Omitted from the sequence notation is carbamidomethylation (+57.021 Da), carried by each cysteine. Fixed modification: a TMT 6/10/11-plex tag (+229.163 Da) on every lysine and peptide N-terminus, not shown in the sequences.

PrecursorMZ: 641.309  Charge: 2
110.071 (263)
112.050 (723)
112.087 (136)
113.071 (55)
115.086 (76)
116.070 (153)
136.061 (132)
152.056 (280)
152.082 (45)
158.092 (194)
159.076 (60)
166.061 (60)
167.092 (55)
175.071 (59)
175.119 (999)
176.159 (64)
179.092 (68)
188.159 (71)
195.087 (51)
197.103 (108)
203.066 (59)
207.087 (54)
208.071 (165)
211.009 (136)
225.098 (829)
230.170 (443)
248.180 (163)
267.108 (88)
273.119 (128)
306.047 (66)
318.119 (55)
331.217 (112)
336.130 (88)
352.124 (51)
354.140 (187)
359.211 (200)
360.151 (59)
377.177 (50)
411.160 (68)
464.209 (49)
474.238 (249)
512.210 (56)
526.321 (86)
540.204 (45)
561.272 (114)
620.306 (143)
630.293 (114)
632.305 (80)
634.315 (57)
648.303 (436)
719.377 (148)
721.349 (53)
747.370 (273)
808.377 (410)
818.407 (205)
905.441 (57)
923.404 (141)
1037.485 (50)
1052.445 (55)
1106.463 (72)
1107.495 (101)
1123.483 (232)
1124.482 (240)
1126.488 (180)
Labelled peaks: 112.09 -> R-NH3 immonium; 158.09 -> y1-NH3; 175.12 -> y1; 230.17 -> cleaved tag; 273.12 -> y2-NH3; 331.22 -> a1; 359.21 -> b1; 360.15 -> y3-NH3; 377.18 -> y3; 464.21 -> y4; 474.24 -> b2; 561.27 -> b3; 620.31 -> a4; 630.29 -> b4-H2O; 632.31 -> p-H2O 2+; 634.32 -> y6; 648.30 -> b4; 719.38 -> a5; 721.35 -> y7; 747.37 -> b5; 808.38 -> y8; 818.41 -> b6; 905.44 -> b7; 923.40 -> y9; 1107.50 -> b9
Interpretation: EDSSVASSDR, 99%
Monoisotopic mass: 1280.6047 Da
Matched intensity: 48%
Bond coverage: 8 of 9
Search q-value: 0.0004
Species: Homo sapiens
Order not shown by the fragments: S8-D9

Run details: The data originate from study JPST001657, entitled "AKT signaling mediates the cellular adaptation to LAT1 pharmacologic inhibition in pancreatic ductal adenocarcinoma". Biological source: Homo sapiens. The sample: strain: MIA PaCa-2; material: cells. Digestion enzyme: trypsin. The instrument in this experiment was Q Exactive.